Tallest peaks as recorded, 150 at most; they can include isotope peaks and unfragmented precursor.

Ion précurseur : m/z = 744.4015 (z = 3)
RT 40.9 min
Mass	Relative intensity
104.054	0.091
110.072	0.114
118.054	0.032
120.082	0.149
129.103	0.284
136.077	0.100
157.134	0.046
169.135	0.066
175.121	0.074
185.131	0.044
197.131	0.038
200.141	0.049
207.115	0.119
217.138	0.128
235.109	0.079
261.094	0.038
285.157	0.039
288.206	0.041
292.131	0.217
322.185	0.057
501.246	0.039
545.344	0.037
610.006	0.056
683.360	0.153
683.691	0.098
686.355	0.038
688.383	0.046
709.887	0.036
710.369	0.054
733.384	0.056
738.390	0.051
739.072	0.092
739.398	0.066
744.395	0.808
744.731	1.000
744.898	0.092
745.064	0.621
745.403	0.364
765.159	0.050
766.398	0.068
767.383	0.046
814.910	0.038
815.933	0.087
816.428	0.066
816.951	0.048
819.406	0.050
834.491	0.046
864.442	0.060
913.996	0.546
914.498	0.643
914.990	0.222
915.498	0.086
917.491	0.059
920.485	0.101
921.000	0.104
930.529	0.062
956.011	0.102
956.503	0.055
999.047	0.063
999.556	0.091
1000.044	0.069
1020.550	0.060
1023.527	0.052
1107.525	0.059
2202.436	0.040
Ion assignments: 175.121 y1, 766.398 y13^2, 815.933 y14^2, 913.996 y16^2, 999.047 y18^2, 235.109 b2, 292.131 b3, 999.556 b9, 920.485 b17-NH3^2, 956.011 b18-NH3^2, 207.115 a2, 738.390 parent-H2O^3, 169.135 internal-PV-CO, 197.131 internal-PV, 120.082 F immonium, 816.428 y14^2+i, 914.498 y16^2+i
Shortlist:
1. SFGLPVVLWDERLTTAAAER (90%)
Elemental formula: C101H159N27O30
Calculated mass: 2230.1746 Da
Precursor mass error: +3.6 ppm
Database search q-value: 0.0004
Source protein: Putative pre-16S rRNA nuclease (DEACI_1496, A0A8S0WNZ8)

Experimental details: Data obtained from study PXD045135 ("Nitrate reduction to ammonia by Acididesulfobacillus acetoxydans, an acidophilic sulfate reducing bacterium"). The sample material stems from Acididesulfobacillus acetoxydans. The proteins underwent trypsin digestion. The instrument was Orbitrap Exploris 480, and the fragmentation method was HCD.